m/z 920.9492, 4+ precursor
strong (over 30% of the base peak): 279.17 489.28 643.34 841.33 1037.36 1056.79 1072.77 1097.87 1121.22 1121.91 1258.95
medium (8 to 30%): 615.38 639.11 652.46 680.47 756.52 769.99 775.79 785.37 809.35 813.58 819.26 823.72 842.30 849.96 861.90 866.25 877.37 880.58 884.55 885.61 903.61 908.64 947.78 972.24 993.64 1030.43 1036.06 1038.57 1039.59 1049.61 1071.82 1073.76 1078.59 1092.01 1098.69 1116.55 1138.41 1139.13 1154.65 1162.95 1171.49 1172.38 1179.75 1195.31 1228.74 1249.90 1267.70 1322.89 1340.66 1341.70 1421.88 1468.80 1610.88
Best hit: YGVAGQQHWAELQAAKDEEYIQKLDEAAEVYK
Estimated confidence: confident
Modified residues: none
Formula: C165H246N42O54
Monoisotopic mass: 3679.7795 Da
Mass error: -3.2 ppm
Protein: Trichohyalin (Tb07.13M20.220, Q57YC0)
Residues: 205-236
Neutral mass: 3679.768 Da
Residues the ladder does not order: Y1-V3, Q6-H8, W9-L12, D17-E18, I21-Q22, L24-D25, A27-K32
Ions assigned: 680.47 y6, 785.37 y13^2+, 809.35 y7, 841.33 b8, 842.30 b8 M+1, 849.96 y14^2+, 947.78 y24^3+, 972.24 y16^2+, 1036.06 y17^2+ or y26^3+, 1037.36 y9, 1056.79 b19^2+, 1071.82 y18^2+, 1078.59 y27^3+, 1097.87 y28^3+, 1121.22 y29^3+, 1138.41 b20^2+, 1171.49 y20^2+, 1258.95 b22^2+, 1322.89 b23^2+, 1340.66 b12, 1341.70 b12 M+1, 1468.80 b13, 1610.88 b15

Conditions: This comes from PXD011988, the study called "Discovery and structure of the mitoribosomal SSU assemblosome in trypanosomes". The sample material stems from Trypanosoma brucei brucei TREU927. The enzyme used for digestion was trypsin. Spectra were acquired on LTQ Orbitrap Elite. Fragment tolerance: 0.5 m/z.